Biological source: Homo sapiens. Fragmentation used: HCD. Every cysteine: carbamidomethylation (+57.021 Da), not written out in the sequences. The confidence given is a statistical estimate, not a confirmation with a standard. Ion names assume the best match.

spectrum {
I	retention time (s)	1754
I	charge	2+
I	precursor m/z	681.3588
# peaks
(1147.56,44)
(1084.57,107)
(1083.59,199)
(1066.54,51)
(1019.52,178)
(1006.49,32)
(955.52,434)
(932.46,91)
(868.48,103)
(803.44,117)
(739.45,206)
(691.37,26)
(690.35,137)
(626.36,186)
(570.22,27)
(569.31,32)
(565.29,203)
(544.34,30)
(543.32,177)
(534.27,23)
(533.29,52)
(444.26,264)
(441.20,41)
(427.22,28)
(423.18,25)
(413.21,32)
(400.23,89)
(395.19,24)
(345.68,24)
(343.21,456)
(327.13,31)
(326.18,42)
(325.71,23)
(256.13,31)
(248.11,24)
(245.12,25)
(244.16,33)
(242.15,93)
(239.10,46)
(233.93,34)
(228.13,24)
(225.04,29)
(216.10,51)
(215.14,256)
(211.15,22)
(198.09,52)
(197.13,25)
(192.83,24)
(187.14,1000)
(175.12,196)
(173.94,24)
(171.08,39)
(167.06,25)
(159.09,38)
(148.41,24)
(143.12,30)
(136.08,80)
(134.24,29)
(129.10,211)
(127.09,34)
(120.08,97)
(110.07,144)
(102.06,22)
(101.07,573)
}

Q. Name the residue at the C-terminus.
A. Residue: arginine (R).

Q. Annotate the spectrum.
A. 175.12 (y1 +R); 343.21 (y3 +PA); 444.26 (y4 +T); 543.32 (y5 +V); 690.35 (y6 +M(+15.99)); 345.68 (y6^2); 803.44 (y7 +L); 1147.56 (y10 +QSE); 215.14 (b2 +TL); 1019.52 (b9); 326.18 (y3-NH3); 427.22 (y4-NH3); 626.36 (y6-CH4SO); 739.45 (y7-CH4SO); 868.48 (y8-CH4SO); 955.52 (y9-CH4SO); 565.29 (y10-H2O^2); 197.13 (b2-H2O); 413.21 (b4-NH3); 187.14 (a2); 198.09 (int. QS-H2O); 216.10 (int. QS); 242.15 (int. LQ); 101.07 (Q immonium); 102.06 (E immonium)

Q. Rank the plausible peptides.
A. TLQSELM(+15.99)VTPAR
Estimated confidence: 99%
Alternative assignments: none